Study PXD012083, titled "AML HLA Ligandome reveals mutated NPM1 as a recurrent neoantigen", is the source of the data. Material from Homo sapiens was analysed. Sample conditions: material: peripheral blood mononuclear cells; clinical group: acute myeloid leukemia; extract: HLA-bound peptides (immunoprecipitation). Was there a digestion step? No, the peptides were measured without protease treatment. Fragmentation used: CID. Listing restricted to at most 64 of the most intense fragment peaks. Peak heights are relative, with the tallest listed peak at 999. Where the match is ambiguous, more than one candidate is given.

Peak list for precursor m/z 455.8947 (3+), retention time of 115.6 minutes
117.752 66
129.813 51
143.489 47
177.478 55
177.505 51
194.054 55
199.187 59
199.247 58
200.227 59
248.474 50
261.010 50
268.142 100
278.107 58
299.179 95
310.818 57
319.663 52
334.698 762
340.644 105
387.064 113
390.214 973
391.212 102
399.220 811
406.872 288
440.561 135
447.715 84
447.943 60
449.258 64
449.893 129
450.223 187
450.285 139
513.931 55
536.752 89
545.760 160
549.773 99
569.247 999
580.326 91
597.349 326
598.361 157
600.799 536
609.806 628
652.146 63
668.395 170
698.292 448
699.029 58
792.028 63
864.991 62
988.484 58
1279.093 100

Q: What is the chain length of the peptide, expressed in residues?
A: 10 residues long.

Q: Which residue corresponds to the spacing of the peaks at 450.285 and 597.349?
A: That is a gap of 147.064, so it matches phenylalanine (F) (residue mass 147.068).

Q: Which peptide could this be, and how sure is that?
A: (-17.03)-QRWDEAFRKF 99%

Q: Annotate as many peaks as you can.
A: b2 (268.142); y4^2+ (299.179); y5^2+ (334.698); b5-H2O^2+ (340.644); y6-H2O^2+ (390.214); y6^2+ (399.220); parent-H2O^3+ (449.893); parent-NH3^3+ (450.223); y3 (450.285); b8^2+ (536.752); y8^2+ (549.773); b4 (569.247); y4-NH3 (580.326); y4 (597.349); b9^2+ (600.799); y5 (668.395); b5 (698.292)